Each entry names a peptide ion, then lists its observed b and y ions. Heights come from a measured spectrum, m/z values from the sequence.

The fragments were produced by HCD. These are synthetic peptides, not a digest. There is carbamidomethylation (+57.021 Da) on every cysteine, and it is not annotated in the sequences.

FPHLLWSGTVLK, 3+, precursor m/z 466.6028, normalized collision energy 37
147.113 678 y1
230.660 14 y4^2
245.128 163 b2
260.197 999 y2
359.265 257 y3
382.187 785 b3
441.237 13 b7^2
460.313 196 y4
495.271 574 b4
517.334 554 y5
577.340 29 y10^2
604.366 886 y6
608.355 335 b5
790.446 169 y7
794.435 51 b6
903.530 55 y8
1016.614 52 y9

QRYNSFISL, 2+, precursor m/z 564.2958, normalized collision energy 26
132.102 116 y1
219.134 825 y2
285.167 16 b2
325.156 25 b5^2
332.218 51 y3
398.690 90 b6^2
448.230 7 b3
455.233 57 b7^2
498.749 135 b8^2
562.273 33 b4
649.305 142 b5
796.374 709 b6
909.458 999 b7
996.490 120 b8
999.526 6 y8

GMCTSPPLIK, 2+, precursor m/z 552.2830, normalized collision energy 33
147.113 234 y1
189.069 196 b2
260.197 139 y2
284.197 28 y5^2
327.713 14 y6^2
349.100 145 b3
373.281 22 y3
458.252 162 y8^2
470.334 143 y4
523.772 16 y9^2
567.386 999 y5
654.419 536 y6
755.466 446 y7
844.369 15 b8
915.497 327 y8
957.453 14 b9

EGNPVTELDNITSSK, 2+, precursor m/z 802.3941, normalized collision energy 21
147.113 30 y1
187.071 15 b2
234.145 70 y2
301.114 313 b3
321.177 187 y3
398.167 53 b4
422.225 264 y4
497.235 197 b5
535.309 45 y5
554.280 8 y10^2
598.283 105 b6
649.352 112 y6
652.341 999 y12^2
709.362 176 y13^2
727.326 78 b7
737.873 19 y14^2
764.378 323 y7
840.410 80 b8
877.463 340 y8
955.437 34 b9
1006.505 327 y9
1069.480 13 b10
1107.553 677 y10
1182.564 55 b11
1206.621 71 y11
1283.611 31 b12
1303.674 373 y12
1370.643 9 b13
1457.675 5 b14

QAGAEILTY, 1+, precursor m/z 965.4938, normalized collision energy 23
200.103 28 b2
257.124 19 b3
328.162 77 b4
396.213 46 y3
457.204 400 b5
509.297 53 y4
570.288 943 b6
638.340 142 y5
683.372 999 b7
709.377 13 y6
766.398 363 y7
784.420 587 b8
837.435 20 y8

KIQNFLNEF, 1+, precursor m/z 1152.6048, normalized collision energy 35
166.086 46 y1
242.186 167 b2
295.129 57 y2
370.245 999 b3
409.172 192 y3
484.288 457 b4
522.256 70 y4
631.356 910 b5
669.324 76 y5
744.440 911 b6
858.483 348 b7
911.426 66 y7
987.526 330 b8

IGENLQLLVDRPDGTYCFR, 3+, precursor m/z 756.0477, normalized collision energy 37
171.113 430 b2
175.119 487 y1
300.155 144 b3
414.198 287 b4
508.219 61 y8^2
527.282 130 b5
586.269 867 y9^2
643.783 147 y10^2
645.281 60 y4
693.317 346 y11^2
749.859 772 y12^2
803.350 999 y6
806.401 900 y13^2
870.430 870 y14^2
926.972 377 y15^2
983.994 253 y16^2
1015.430 449 y8
1048.515 108 y17^2
1077.026 572 y18^2

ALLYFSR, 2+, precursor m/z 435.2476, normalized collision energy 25
175.119 34 y1
185.128 608 b2
262.151 49 y2
286.645 12 y4^2
298.213 133 b3
343.187 94 y5^2
399.729 16 y6^2
409.219 432 y3
461.276 6 b4
572.283 853 y4
608.344 1 b5
685.367 999 y5
798.451 21 y6

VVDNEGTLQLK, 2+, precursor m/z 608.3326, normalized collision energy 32
147.113 82 y1
199.144 395 b2
260.197 122 y2
314.171 101 b3
388.255 135 y3
428.214 28 b4
451.751 6 y8^2
501.340 121 y4
509.264 5 y9^2
557.257 42 b5
558.798 17 y10^2
602.387 74 y5
659.409 472 y6
715.326 6 b7
788.451 158 y7
902.494 246 y8
1017.521 999 y9
1116.589 114 y10